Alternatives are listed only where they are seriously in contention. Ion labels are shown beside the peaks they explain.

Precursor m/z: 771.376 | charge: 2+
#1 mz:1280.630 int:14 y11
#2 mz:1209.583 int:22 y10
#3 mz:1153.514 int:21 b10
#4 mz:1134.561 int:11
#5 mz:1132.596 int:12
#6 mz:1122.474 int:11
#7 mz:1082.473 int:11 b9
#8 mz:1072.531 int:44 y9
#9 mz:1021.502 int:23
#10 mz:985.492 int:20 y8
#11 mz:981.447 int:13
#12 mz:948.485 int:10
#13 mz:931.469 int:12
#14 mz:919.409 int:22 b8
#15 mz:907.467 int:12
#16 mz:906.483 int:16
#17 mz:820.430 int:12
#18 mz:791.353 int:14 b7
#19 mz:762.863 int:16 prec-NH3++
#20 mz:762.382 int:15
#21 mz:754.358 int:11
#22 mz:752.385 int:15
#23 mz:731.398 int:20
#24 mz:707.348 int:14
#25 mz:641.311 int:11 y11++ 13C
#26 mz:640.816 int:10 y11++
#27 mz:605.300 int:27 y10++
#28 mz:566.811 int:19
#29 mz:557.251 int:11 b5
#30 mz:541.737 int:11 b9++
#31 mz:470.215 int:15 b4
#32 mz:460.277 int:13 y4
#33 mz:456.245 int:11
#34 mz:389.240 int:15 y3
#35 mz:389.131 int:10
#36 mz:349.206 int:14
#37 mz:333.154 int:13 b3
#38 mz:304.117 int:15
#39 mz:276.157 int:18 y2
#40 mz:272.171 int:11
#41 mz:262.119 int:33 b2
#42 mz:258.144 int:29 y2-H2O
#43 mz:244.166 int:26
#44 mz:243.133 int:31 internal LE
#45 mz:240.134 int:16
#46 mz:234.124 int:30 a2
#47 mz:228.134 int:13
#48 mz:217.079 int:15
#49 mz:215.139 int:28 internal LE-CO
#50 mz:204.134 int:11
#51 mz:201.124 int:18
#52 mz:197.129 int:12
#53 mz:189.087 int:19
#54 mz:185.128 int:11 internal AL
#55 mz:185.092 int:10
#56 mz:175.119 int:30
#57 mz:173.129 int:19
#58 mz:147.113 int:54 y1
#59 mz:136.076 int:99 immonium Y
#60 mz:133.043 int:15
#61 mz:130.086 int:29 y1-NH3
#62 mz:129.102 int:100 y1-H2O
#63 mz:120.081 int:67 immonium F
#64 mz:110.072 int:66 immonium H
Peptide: NFAHSSFQYALEK, probability 99%
Chemical formula: C71H100N18O21 | Intensity explained: 65% | Bonds covered: 10 of 12 | Precursor neutral mass: 1540.737 Da

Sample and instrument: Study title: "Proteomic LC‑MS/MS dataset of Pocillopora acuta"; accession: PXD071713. The sample was sourced from Pocillopora acuta. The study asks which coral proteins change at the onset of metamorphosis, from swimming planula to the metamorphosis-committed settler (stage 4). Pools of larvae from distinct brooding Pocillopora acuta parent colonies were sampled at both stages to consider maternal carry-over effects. Conditions of this sample: material: whole larvae (pool of 10); time: stage 4 settler. For digestion, trypsin was used. Fragment spectra were generated by HCD and measured on Q Exactive HF.